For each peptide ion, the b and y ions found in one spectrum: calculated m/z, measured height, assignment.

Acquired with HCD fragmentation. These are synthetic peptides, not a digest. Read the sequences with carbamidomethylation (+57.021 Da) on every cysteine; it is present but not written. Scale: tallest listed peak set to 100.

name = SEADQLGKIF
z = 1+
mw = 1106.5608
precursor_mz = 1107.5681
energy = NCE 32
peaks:
217.082(27) <b_2>
279.170(10) <y_2>
288.119(24) <b_3>
403.146(26) <b_4>
407.265(20) <y_3>
464.287(29) <y_4>
531.205(45) <b_5>
577.371(13) <y_5>
644.289(36) <b_6>
701.310(16) <b_7>
705.429(7) <y_6>
829.405(30) <b_8>
891.493(8) <y_8>
942.489(100) <b_9>

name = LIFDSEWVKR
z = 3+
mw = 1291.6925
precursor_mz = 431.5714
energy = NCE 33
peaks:
175.119(100) <y_1>
227.175(74) <b_2>
294.684(20) <y_4^2>
303.214(38) <y_2>
402.282(46) <y_3>
402.722(69) <y_6^2>
460.235(49) <y_7^2>
533.769(97) <y_8^2>
588.362(85) <y_4>
717.404(29) <y_5>
804.436(99) <y_6>
919.463(71) <y_7>

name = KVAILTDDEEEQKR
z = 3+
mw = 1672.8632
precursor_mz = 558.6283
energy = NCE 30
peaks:
175.119(16) <y_1>
216.140(2) <y_3^2>
228.171(11) <b_2>
280.661(2) <y_4^2>
299.208(6) <b_3>
303.214(6) <y_2>
345.182(7) <y_5^2>
409.704(12) <y_6^2>
412.292(11) <b_4>
431.272(8) <y_3>
467.217(15) <y_7^2>
524.731(11) <y_8^2>
525.376(10) <b_5>
560.315(17) <y_4>
575.255(39) <y_9^2>
626.424(3) <b_6>
631.797(65) <y_10^2>
688.339(29) <y_11^2>
689.358(21) <y_5>
723.857(100) <y_12^2>
741.451(5) <b_7>
773.391(43) <y_13^2>
818.400(12) <y_6>
856.477(8) <b_8>
933.427(10) <y_7>
985.520(5) <b_9>
1048.454(15) <y_8>
1114.563(1) <b_10>
1149.502(24) <y_9>
1262.586(12) <y_10>

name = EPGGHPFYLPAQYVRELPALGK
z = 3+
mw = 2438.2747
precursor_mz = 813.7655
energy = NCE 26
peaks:
147.113(7) <y_1>
204.134(21) <y_2>
227.103(1) <b_2>
317.218(8) <y_3>
341.146(1) <b_4>
388.255(1) <y_4>
478.204(26) <b_5>
485.308(12) <y_5>
499.740(2) <b_9^2>
575.257(1) <b_6>
598.392(1) <y_6>
721.412(11) <y_13^2>
722.326(1) <b_7>
727.435(1) <y_7>
777.954(4) <y_14^2>
856.931(1) <b_15^2>
859.485(5) <y_15^2>
885.389(1) <b_8>
921.452(2) <b_16^2>
933.020(5) <y_16^2>
977.994(9) <b_17^2>
981.546(100) <y_17^2>
998.473(4) <b_9>
1050.075(2) <y_18^2>
1062.039(8) <b_19^2>
1078.586(1) <y_19^2>
1107.097(3) <y_20^2>
1118.581(8) <b_20^2>
1145.668(2) <y_10>
1147.092(8) <b_21^2>
1166.563(1) <b_11>
1273.726(1) <y_11>
1441.816(8) <y_13>